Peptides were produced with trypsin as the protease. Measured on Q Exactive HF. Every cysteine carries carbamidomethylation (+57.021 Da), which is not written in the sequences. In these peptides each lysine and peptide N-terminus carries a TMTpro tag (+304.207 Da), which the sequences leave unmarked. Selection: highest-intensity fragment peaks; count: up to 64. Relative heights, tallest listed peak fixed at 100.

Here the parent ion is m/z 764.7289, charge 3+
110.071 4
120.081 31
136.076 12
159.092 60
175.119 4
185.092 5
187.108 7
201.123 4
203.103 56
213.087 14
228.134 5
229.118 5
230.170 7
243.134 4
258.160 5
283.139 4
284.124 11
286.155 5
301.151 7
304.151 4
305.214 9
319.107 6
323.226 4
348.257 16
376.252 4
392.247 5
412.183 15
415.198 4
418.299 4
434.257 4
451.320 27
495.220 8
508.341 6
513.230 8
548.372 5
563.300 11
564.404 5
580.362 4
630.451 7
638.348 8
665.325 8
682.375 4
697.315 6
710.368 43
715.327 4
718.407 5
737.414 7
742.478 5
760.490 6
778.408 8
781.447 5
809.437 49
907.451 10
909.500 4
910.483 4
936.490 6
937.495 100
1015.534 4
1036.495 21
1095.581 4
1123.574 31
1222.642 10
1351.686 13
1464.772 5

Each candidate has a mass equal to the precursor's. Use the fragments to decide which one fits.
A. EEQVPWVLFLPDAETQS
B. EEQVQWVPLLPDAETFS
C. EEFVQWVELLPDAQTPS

Choice C (EEFVQWVELLPDAQTPS). Matched b and y ion counts: 2 for A, 2 for B and 12 for C.

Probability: 99%
Peak labels:
203.10  y2 +PS
304.15  y3 +T
715.33  y7
434.26  b1 +E
563.30  b2 +E
710.37  b3 +F
809.44  b4 +V
937.50  b5 +Q
1123.57  b6 +W
1222.64  b7 +V
1351.69  b8 +E
1464.77  b9 +L
185.09  y2-H2O
697.32  y7-H2O
682.38  a3
781.45  a4
909.50  a5
1095.58  a6
201.12  internal-VE-CO
213.09  internal-PD
228.13  internal-VQ
229.12  internal-VE
243.13  internal-EL
258.16  internal-WV-CO
283.14  internal-AQT-H2O
284.12  internal-PDA
286.16  internal-WV
301.15  internal-AQT
412.18  internal-PDAQ
415.20  internal-WVE
513.23  internal-PDAQT
120.08  imm. F
159.09  imm. W
305.21  whole tag